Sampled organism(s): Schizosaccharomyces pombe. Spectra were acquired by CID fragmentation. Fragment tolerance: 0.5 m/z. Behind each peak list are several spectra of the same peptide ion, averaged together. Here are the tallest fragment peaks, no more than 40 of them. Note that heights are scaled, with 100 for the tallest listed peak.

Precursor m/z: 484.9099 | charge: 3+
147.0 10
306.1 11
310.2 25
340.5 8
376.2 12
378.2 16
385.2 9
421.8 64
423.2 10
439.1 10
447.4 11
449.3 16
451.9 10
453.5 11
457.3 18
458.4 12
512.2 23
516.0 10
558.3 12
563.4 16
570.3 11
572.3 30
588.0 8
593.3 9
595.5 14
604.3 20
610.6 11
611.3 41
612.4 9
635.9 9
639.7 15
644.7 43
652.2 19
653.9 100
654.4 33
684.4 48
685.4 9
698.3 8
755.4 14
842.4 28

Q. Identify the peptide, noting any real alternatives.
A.
- THTTAVSANM(ox)LYK, 0.99

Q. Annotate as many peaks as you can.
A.
m/z 147.0: y1
m/z 306.1: b6 2+
m/z 310.2: y2
m/z 376.2: b8-H2O 2+
m/z 378.2: y6 2+
m/z 385.2: b8 2+
m/z 421.8: y7 2+
m/z 423.2: y3 or b4-H2O
m/z 512.2: b5
m/z 516.0: b10 2+
m/z 563.4: b11-H2O 2+
m/z 570.3: y4
m/z 572.3: b11 2+
m/z 593.3: b6-H2O
m/z 611.3: b6
m/z 612.4: b6 M+1
m/z 653.9: b12 2+
m/z 684.4: y5
m/z 685.4: y5 M+1
m/z 698.3: b7
m/z 755.4: y6
m/z 842.4: y7

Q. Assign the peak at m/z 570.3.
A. Peak at m/z 570.3, assigned y4: the last 4 residues (MLYK), charge 1+.

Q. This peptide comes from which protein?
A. Phenylalanine--tRNA ligase alpha subunit (frs2, O42870), residues 327 to 339.

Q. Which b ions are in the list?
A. b5, b6, b7, b8, b10, b11 and b12.

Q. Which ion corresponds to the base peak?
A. The signal at m/z 653.9 is annotated b12 2+: the first 12 residues (THTTAVSANMLY), charge 2+.